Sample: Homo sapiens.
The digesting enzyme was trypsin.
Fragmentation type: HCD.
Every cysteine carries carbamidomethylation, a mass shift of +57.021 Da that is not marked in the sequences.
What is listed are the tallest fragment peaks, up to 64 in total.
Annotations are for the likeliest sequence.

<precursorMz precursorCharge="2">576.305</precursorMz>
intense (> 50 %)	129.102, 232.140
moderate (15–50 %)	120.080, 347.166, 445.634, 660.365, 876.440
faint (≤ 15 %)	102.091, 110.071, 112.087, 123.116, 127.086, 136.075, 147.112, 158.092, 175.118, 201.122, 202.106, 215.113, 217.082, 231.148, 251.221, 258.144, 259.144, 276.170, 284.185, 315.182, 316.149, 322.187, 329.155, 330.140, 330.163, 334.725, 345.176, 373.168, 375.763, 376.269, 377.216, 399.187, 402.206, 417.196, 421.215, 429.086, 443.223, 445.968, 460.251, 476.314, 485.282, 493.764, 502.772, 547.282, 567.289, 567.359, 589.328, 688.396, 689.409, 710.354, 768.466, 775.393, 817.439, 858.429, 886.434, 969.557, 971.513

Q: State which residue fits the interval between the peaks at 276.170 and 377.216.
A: Observed 101.046, residue mass 101.048, matched to threonine (T).

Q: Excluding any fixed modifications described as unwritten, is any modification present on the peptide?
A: Yes, deamidation on N8.

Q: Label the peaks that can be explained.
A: [(175.118, "y1"), (232.140, "y2"), (347.166, "y3"), (460.251, "y4"), (547.282, "y5"), (660.365, "y6"), (775.393, "y7"), (876.440, "y8"), (502.772, "y9++"), (276.170, "b2"), (377.216, "b3"), (158.092, "y1-NH3"), (215.113, "y2-NH3"), (329.155, "y3-H2O"), (330.140, "y3-NH3"), (443.223, "y4-NH3"), (858.429, "y8-H2O"), (493.764, "y9-H2O++"), (259.144, "b2-NH3"), (201.122, "internal-LS"), (217.082, "internal-TD"), (316.149, "internal-DLS"), (330.163, "internal-TDL"), (345.176, "internal-KTD"), (373.168, "internal-SIN[Deamidated]G"), (417.196, "internal-TDLS"), (112.087, "Imm-R-NH3"), (120.080, "Imm-F")]

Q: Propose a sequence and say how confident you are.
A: FKTDLSIN[Deamidated]GR
Confidence: secure, 99%
Other contenders: none found

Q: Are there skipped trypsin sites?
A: No cut occurred after K2, so the count is 1.